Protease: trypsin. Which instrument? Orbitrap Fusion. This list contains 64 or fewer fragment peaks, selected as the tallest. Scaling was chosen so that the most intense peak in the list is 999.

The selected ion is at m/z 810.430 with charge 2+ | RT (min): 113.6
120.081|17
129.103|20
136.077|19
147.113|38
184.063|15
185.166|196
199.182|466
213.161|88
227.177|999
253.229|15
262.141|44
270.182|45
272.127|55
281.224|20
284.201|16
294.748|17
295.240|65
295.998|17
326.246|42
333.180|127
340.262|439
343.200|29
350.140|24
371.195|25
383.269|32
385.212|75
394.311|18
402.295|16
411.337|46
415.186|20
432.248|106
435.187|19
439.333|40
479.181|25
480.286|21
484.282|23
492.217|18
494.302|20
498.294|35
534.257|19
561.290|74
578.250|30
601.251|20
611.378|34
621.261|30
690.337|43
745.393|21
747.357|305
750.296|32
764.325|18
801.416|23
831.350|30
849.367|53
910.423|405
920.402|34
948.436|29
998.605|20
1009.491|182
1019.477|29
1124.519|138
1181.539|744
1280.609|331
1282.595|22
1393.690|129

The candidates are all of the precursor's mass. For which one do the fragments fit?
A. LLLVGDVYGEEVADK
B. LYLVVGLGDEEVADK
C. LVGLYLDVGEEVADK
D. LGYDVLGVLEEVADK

A = LLLVGDVYGEEVADK.

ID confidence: 0.99
Identified fragments: y_1-H2O at 129.103; imm Y at 136.077; y_1 at 147.113; internal-LV-CO at 185.166; a_2 at 199.182; internal-LV at 213.161; b_2 at 227.177; y_2 at 262.141; internal-LVG at 270.182; internal-VGD at 272.127; internal-LLV at 326.246; y_3 at 333.180; b_3 at 340.262; internal-YGE at 350.140; internal-VGDV at 371.195; internal-LLVG at 383.269; internal-LVGD at 385.212; a_4 at 411.337; internal-GEEV at 415.186; y_4 at 432.248; internal-GDVY at 435.187; b_4 at 439.333; internal-YGEE at 479.181; y_5 at 561.290; b_6 at 611.378; y_6 at 690.337; y_7 at 747.357; y_8 at 910.423; y_9 at 1009.491; y_10 at 1124.519; y_11 at 1181.539; y_12 at 1280.609; y_13 at 1393.690